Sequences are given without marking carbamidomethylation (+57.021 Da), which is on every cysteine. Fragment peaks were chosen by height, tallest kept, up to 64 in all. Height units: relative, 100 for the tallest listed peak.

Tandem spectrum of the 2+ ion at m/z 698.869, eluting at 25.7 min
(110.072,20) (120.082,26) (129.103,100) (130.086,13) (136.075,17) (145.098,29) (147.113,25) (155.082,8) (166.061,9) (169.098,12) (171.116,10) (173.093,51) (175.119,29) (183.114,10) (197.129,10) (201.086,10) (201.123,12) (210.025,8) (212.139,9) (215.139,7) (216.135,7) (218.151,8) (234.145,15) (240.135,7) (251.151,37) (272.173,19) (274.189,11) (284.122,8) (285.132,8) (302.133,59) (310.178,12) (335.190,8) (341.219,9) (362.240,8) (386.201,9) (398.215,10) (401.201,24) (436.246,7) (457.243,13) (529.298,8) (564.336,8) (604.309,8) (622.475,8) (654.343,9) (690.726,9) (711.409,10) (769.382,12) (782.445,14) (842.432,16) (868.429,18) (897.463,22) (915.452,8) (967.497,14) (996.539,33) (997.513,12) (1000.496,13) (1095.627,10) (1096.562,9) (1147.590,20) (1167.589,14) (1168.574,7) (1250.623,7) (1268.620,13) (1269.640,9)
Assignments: none
Candidates: none found
Neutral mass: 1395.723 Da

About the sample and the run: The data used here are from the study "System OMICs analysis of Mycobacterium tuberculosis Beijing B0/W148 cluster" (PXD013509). Sample origin: Mycobacterium tuberculosis. Sample details: material: cells; medium: Middlebrook 7H9 with OADC; extract: whole-cell lysate, in-gel trypsin digest. Protein digestion was performed with trypsin. The instrument used was Q Exactive.